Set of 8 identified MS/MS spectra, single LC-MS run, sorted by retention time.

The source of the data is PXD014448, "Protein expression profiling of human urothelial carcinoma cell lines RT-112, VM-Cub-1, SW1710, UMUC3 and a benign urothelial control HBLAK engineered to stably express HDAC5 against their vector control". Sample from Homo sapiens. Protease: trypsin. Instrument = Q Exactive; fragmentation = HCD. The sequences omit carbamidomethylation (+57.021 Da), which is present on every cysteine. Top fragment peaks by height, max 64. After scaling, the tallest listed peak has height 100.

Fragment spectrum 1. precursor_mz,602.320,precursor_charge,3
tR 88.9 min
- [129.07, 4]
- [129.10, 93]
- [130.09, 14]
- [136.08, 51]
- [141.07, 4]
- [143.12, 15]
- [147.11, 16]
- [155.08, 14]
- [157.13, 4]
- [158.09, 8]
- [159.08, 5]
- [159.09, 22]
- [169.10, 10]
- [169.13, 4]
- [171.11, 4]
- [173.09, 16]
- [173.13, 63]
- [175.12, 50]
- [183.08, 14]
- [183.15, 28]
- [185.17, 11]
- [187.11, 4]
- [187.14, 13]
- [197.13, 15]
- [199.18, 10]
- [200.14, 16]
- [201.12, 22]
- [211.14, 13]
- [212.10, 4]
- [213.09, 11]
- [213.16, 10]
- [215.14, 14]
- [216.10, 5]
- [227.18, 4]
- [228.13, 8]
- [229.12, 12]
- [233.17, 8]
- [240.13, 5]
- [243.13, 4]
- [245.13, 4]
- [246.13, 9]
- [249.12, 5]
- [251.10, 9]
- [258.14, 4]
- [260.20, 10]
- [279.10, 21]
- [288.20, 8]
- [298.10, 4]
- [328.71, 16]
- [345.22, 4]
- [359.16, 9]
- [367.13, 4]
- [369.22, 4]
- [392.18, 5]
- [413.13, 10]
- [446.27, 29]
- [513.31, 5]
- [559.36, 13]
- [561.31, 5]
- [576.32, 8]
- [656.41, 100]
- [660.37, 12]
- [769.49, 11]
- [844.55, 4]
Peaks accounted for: {"136.08": "Y immonium", "158.09": "y1-NH3+", "175.12": "y1+", "216.10": "ASG internal", "251.10": "a2+", "279.10": "b2+", "288.20": "y2+", "328.71": "y6++", "345.22": "y3+", "359.16": "TEQ internal", "369.22": "PLTG internal", "392.18": "b3+", "446.27": "y4+", "559.36": "y5+", "656.41": "y6+", "769.49": "y7+"}
Ranked matches:
1) YDLASGATEQLPLTGLR (99%)
Modified residues: none
Calculated mass: 1803.9367 Da
Protein match: Sortilin-related receptor (SORL1, Q92673)
Observed mass: 1803.938 Da

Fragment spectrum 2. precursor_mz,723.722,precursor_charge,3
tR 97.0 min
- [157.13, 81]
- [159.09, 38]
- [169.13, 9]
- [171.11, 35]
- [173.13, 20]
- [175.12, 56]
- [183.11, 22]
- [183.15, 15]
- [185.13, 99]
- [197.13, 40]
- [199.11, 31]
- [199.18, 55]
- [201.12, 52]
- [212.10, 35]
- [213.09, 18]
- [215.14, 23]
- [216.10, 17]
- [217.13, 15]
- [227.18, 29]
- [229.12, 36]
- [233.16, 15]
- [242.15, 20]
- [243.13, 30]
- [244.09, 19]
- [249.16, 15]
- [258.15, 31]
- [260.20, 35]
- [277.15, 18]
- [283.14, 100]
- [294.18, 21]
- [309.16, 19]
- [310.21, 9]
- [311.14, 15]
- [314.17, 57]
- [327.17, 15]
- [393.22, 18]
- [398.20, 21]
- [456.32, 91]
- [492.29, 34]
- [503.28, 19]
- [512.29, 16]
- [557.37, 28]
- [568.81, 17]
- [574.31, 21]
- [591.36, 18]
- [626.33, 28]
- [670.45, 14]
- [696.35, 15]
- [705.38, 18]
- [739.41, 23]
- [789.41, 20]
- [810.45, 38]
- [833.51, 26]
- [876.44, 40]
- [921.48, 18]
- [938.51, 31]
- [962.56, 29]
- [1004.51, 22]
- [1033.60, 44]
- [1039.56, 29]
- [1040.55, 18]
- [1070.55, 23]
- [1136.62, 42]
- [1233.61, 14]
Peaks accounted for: {"199.18": "a2+", "227.18": "b2+", "260.20": "y2+", "503.28": "y5+", "574.31": "y6+", "705.38": "b6+", "789.41": "y8+", "876.44": "y9+", "1004.51": "y10+"}
Ranked matches:
1) IIEYSVYLAIQSSQAGGELK (90%)
Modified residues: none
Calculated mass: 2168.1365 Da
Protein match: Host cell factor 1 (HCFC1, P51610)
Observed mass: 2168.144 Da

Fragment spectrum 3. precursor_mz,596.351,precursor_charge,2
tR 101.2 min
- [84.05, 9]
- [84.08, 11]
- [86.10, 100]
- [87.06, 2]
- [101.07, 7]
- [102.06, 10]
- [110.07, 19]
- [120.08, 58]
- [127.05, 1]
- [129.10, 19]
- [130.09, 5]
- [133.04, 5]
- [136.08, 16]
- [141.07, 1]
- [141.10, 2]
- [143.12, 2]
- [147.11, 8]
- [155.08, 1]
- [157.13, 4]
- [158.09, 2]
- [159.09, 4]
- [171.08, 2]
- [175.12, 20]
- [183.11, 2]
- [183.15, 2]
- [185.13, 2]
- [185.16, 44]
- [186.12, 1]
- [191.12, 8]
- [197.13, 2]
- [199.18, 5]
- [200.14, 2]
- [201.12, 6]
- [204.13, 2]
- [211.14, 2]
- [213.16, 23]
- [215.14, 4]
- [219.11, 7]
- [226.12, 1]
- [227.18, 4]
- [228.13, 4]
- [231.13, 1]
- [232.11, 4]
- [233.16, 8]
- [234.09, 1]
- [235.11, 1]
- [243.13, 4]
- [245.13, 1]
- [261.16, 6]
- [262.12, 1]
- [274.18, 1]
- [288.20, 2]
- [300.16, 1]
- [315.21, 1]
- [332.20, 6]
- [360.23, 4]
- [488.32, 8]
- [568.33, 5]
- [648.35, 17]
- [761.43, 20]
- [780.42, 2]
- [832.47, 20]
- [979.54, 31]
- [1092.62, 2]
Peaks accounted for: {"86.10": "L/I immonium", "120.08": "F immonium", "133.04": "C(cam) immonium", "157.13": "AL-CO internal", "158.09": "y1-NH3+", "175.12": "y1+", "183.11": "SL-H2O internal", "185.13": "AL internal", "185.16": "a2+", "191.12": "FA-CO internal", "199.18": "LL-CO internal", "201.12": "SL internal", "213.16": "b2+", "219.11": "FA internal", "227.18": "LL internal", "233.16": "LF-CO internal", "261.16": "LF internal", "288.20": "y2+", "332.20": "LFA internal", "360.23": "b3+", "488.32": "y4+", "648.35": "y5+", "761.43": "y6+", "832.47": "y7+", "979.54": "y8+", "1092.62": "y9+"}
Ranked matches:
1) VLFALCSLLR (99%)
Modified residues: only the fixed ones
Calculated mass: 1190.6846 Da
Protein match: Nucleotide exchange factor SIL1 (SIL1, Q9H173)
Observed mass: 1190.687 Da

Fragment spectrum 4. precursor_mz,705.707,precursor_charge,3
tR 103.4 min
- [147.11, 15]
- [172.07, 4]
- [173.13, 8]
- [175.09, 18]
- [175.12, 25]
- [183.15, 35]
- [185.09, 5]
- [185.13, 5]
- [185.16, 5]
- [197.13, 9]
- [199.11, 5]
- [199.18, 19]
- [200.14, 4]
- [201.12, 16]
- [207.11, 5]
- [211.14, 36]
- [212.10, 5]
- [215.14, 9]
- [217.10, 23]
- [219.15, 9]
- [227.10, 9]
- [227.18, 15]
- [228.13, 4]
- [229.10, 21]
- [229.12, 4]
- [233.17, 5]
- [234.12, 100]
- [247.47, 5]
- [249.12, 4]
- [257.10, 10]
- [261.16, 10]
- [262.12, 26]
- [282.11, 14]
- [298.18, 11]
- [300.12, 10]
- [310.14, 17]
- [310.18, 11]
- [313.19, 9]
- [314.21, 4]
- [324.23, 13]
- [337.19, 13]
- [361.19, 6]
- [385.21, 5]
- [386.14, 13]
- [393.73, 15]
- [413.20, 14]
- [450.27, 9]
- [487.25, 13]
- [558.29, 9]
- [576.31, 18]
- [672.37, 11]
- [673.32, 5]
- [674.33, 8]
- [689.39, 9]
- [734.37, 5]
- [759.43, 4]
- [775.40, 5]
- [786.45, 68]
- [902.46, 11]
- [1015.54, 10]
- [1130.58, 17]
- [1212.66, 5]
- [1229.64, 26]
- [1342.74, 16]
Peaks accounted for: {"147.11": "y1+", "234.12": "a2+", "262.12": "b2+", "282.11": "DSP-H2O internal", "298.18": "SPI internal", "300.12": "DSP internal", "310.18": "y2+", "324.23": "PII internal", "361.19": "b3+", "413.20": "DSPI internal", "558.29": "y4+", "673.32": "y5+", "902.46": "y7+", "1015.54": "y8+", "1130.58": "y9+", "1229.64": "y10+", "1342.74": "y11+"}
Ranked matches:
1) NFVDSPIIVDITKDTFYK (99%)
Modified residues: none
Calculated mass: 2114.0936 Da
Protein match: Lysosomal acid glucosylceramidase (GBA1, P04062)
Observed mass: 2114.099 Da

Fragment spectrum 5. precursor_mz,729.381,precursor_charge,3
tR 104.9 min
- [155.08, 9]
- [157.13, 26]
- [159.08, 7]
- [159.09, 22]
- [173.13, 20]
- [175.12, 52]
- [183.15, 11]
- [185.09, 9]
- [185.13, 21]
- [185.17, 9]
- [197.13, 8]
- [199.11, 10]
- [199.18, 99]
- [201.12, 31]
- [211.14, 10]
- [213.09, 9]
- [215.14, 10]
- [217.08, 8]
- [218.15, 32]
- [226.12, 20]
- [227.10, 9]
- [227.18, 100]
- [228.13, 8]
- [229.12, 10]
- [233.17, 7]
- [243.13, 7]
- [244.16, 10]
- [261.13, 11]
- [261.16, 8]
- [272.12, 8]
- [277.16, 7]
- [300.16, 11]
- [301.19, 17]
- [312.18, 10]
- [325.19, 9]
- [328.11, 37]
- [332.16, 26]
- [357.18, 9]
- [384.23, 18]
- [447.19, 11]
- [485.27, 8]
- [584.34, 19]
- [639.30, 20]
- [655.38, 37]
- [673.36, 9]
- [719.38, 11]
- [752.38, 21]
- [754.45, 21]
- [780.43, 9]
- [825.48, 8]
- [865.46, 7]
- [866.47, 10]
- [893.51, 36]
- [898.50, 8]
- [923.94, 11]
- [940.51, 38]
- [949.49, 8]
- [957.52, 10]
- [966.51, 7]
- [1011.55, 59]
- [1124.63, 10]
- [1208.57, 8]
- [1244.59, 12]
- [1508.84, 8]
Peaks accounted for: {"199.18": "a2+", "201.12": "y2-NH3+", "218.15": "y2+", "227.18": "b2+", "328.11": "PDD internal", "639.30": "y5+", "752.38": "y6+", "865.46": "y7+", "923.94": "y15++", "949.49": "y8-NH3+", "966.51": "y8+", "1244.59": "y10+"}
Ranked matches:
1) LLIPDDFKDYTLLYEEAK (90%)
Modified residues: none
Calculated mass: 2185.1195 Da
Protein match: BTB/POZ domain-containing protein KCTD1 (KCTD1, Q719H9)
Observed mass: 2185.121 Da

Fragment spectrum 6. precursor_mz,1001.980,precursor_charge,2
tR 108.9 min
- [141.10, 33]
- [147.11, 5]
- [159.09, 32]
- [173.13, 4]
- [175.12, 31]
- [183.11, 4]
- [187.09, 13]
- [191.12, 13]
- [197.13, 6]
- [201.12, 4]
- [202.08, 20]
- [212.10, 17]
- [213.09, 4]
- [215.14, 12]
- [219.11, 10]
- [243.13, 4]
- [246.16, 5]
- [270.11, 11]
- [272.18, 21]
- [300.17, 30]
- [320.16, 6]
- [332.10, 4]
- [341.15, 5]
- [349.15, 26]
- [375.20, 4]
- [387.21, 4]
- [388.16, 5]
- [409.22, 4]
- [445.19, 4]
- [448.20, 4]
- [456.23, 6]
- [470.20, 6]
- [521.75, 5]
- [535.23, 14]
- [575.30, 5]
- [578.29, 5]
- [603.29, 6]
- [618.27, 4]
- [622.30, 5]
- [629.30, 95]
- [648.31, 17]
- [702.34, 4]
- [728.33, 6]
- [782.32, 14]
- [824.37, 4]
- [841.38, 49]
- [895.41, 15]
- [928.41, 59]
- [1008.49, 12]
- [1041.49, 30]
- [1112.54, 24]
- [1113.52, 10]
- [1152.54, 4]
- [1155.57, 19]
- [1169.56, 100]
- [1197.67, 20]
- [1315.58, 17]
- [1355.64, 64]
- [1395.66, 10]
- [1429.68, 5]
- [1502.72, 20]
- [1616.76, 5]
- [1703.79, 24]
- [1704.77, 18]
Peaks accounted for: {"159.09": "W immonium", "173.13": "LS-CO internal", "175.12": "y1+", "183.11": "LS-H2O internal", "201.12": "LS internal", "202.08": "SN internal", "213.09": "PD internal", "246.16": "y2+", "270.11": "PDG internal", "272.18": "a2+", "300.17": "b2+", "349.15": "SNF internal", "387.21": "b3+", "388.16": "WSN internal", "409.22": "y3+", "448.20": "NFW internal", "535.23": "WSNF internal", "629.30": "y5+", "648.31": "b5+", "841.38": "y7+", "928.41": "y8+", "1041.49": "y9+", "1112.54": "y10+", "1152.54": "y11-NH3+", "1169.56": "y11+", "1355.64": "y12+", "1502.72": "y13+", "1616.76": "y14+", "1703.79": "y15+"}
Ranked matches:
1) LWSNFWGALSPDGYYAR (99%)
Modified residues: none
Calculated mass: 2001.9373 Da
Protein match: Procollagen-lysine,2-oxoglutarate 5-dioxygenase 2 (PLOD2, O00469)
Observed mass: 2001.945 Da

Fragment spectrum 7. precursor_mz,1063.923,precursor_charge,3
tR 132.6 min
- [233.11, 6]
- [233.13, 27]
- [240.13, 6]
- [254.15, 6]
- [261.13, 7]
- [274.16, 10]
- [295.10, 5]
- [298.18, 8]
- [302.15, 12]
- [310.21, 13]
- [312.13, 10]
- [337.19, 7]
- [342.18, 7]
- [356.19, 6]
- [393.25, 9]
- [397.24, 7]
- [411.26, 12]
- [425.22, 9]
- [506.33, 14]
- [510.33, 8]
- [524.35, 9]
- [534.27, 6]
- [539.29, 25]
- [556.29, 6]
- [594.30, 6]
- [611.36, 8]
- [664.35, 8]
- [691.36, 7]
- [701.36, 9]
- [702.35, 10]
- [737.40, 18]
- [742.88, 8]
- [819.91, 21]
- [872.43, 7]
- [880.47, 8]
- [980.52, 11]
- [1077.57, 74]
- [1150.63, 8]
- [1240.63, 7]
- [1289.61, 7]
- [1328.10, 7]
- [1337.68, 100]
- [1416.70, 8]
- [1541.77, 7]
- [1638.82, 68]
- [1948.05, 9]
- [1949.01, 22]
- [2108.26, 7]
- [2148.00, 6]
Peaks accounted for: {"233.13": "PY-CO internal", "254.15": "VPG internal", "261.13": "PY internal", "298.18": "SLP internal", "302.15": "PGF internal", "310.21": "PLV internal", "342.18": "b4+", "411.26": "PLIS internal", "425.22": "b5-H2O+", "524.35": "PLISL internal", "539.29": "y11++", "611.36": "PLVPGF internal", "701.36": "b7-H2O+", "702.35": "b7-NH3+", "737.40": "y7+", "742.88": "y14++", "819.91": "y16++", "980.52": "y10+", "1077.57": "y11+", "1240.63": "y12+", "1337.68": "y13+", "1541.77": "y15+", "1638.82": "y16+", "1948.05": "y19+"}
Ranked matches:
1) GGINTYIPLISLPLVPGFPYPTAATTAAAFR (90%)
Modified residues: none
Calculated mass: 3188.7274 Da
Protein match: RNA binding protein fox-1 homolog 2 (RBFOX2, O43251)
Observed mass: 3188.747 Da

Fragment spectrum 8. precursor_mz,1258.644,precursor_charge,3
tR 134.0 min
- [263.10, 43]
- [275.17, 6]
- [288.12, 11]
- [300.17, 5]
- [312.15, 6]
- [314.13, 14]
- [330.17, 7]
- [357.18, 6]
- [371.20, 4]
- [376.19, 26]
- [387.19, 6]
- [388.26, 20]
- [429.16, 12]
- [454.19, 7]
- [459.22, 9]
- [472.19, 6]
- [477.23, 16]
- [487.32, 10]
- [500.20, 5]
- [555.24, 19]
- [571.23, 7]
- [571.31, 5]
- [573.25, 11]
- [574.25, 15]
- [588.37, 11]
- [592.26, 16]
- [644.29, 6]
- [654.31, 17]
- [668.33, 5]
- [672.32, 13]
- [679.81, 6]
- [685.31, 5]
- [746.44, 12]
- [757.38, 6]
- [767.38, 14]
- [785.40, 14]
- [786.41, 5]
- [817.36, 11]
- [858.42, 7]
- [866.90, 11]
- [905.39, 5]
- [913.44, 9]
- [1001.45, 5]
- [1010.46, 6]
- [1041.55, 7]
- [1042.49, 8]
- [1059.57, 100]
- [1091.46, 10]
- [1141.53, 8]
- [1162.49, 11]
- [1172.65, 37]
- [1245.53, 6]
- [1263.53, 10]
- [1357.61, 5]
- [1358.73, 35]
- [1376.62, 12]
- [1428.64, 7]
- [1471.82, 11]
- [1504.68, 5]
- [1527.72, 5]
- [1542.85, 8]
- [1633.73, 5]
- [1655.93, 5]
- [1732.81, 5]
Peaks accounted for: {"263.10": "b2+", "275.17": "y2+", "288.12": "TDA internal", "300.17": "LW internal", "312.15": "LTD-H2O internal", "314.13": "TDP internal", "330.17": "LTD internal", "357.18": "QEV internal", "376.19": "b3+", "387.19": "VSEA internal", "388.26": "y3+", "429.16": "TDPD internal", "459.22": "b4-H2O+", "477.23": "b4+", "487.32": "y4+", "500.20": "PDTDA internal", "573.25": "PTDSAT internal", "574.25": "b5-H2O+", "588.37": "y5+", "592.26": "b5+", "746.44": "y7+", "905.39": "b8+", "1041.55": "y10-H2O+", "1059.57": "y10+", "1091.46": "b10+", "1162.49": "b11+", "1172.65": "y11+", "1245.53": "b12-H2O+", "1263.53": "b12+", "1358.73": "y12+", "1376.62": "b13+", "1471.82": "y13+", "1504.68": "b14+", "1542.85": "y14+", "1633.73": "b15+", "1655.93": "y15+"}
Ranked matches:
1) DFLTDPDTDAATIQEVSEAVLALWLPTDSATVLQK (99%)
Modified residues: none
Calculated mass: 3772.8935 Da
Protein match: Laminin subunit beta-3 (LAMB3, Q13751)
Observed mass: 3772.910 Da